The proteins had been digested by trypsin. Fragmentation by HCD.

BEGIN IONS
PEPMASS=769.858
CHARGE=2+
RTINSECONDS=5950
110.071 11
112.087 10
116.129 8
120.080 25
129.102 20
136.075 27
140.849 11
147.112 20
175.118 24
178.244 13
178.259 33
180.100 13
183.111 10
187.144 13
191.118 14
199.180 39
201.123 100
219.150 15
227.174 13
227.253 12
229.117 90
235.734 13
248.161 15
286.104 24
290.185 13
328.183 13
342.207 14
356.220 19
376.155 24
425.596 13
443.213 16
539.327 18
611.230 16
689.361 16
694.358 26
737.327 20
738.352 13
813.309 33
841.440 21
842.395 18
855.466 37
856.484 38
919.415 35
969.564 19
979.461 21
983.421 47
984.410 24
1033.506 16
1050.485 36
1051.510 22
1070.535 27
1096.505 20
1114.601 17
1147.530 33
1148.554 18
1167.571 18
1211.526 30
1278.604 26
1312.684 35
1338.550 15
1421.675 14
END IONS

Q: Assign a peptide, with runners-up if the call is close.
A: DLVDLGIW[Oxidation]DDSM[Oxidation]K - probable

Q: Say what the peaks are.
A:
201.123 → a2
229.117 → b2
983.421 → y8
919.415 → y8-CH4SO
1147.530 → y10-CH4SO
813.309 → y6
1211.526 → y10
129.102 → y1-H2O
147.112 → y1
1096.505 → y9
443.213 → b4
611.230 → y5
328.183 → b3

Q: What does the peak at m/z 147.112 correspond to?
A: At m/z 147.112 the ion is y1, which denotes the last residue (K), charge 1+.